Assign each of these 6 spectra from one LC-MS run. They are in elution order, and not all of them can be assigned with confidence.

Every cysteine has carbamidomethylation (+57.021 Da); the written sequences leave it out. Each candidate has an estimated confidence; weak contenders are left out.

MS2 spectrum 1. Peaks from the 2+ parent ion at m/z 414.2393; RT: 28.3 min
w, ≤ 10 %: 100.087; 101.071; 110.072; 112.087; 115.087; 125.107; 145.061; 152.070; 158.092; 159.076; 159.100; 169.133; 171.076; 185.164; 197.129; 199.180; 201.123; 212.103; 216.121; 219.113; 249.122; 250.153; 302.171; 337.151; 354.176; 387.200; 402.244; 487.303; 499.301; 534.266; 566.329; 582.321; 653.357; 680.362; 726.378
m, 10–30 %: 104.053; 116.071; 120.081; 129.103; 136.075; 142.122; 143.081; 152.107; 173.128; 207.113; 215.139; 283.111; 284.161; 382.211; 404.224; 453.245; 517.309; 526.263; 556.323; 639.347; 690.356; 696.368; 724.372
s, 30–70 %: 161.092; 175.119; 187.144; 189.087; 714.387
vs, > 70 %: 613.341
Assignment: LTGGPNIR - 95%
Peak annotations: 112.087 (immonium R-NH3); 158.092 (y1-NH3); 175.119 (y1); 187.144 (a2); 197.129 (b2-H2O); 212.103 (GGP internal); 215.139 (b2); 250.153 (y4^2+); 382.211 (GPNI internal); 402.244 (y3); 499.301 (y4); 556.323 (y5); 613.341 (y6); 653.357 (b7); 714.387 (y7)

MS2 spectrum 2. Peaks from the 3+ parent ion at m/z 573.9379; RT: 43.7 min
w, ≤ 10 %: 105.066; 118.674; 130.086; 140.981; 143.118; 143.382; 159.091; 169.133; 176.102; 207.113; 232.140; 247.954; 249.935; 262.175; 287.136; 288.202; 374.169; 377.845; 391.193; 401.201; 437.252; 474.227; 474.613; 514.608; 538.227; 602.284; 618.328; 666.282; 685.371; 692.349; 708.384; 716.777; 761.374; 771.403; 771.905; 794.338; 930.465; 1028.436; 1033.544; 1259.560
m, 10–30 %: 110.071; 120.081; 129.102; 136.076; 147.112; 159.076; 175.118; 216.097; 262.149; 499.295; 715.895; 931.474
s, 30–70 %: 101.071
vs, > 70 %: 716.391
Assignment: YKSDVVSFQQM[Oxidation]SER - 90%
Peak annotations: 101.071 (immonium Q); 120.081 (immonium F); 136.076 (immonium Y); 175.118 (y1); 287.136 (y2-NH3); 374.169 (y3-NH3); 391.193 (y3); 401.201 (SDVV internal); 474.227 (y4-CH4SO); 538.227 (y4); 602.284 (y5-CH4SO); 666.282 (y5); 692.349 (b6); 761.374 (b7-H2O); 794.338 (y6); 1028.436 (y8)

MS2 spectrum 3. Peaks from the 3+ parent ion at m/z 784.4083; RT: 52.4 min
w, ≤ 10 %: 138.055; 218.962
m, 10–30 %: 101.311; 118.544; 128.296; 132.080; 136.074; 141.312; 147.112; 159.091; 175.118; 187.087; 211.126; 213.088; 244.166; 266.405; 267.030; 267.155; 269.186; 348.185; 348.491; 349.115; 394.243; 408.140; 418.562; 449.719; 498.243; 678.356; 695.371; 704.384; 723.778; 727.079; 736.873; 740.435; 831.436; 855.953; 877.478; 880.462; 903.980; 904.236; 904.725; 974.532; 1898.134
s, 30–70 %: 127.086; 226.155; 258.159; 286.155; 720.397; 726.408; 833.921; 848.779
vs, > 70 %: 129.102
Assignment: no confident match

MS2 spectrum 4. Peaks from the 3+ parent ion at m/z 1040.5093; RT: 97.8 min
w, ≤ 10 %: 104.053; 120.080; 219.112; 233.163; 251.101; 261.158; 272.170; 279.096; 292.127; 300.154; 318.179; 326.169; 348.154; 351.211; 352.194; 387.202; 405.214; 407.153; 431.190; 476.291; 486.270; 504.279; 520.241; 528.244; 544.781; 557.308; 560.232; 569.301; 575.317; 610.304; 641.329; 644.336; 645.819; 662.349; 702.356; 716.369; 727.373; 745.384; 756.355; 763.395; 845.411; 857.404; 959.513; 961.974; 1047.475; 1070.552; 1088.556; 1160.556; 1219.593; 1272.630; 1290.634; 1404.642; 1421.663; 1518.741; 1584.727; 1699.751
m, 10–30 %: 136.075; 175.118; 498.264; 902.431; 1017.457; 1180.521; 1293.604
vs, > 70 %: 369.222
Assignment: unassigned

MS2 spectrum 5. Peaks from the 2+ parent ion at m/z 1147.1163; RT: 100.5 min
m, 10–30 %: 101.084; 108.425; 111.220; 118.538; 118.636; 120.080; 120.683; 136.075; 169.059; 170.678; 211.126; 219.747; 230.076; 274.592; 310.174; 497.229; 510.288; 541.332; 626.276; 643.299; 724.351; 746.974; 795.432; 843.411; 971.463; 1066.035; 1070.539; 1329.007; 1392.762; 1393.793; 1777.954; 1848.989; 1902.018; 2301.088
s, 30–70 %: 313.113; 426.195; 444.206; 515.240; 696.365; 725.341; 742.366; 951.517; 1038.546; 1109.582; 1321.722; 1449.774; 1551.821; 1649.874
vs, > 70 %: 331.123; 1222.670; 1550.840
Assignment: unidentified

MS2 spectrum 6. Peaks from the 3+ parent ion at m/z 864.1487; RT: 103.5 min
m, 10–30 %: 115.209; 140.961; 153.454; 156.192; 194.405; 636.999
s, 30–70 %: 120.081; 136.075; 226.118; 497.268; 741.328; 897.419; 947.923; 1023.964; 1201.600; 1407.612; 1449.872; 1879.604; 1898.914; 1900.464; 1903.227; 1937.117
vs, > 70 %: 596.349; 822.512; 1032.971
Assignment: not identified

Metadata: Species sampled: Marchantia polymorpha. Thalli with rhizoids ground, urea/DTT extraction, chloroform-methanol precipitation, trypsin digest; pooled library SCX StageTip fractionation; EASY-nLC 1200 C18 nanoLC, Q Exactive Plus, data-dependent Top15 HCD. Conditions of this sample: run type: fraction series; material: thallus with rhizoids; pooled conditions: Tak-1, Tak-2, Mpfer-1, Mpmri-1; extract: strong cation exchange fractionation; fraction: SCX fraction 8. Digestion was done with trypsin. Setup: Q Exactive Plus, HCD.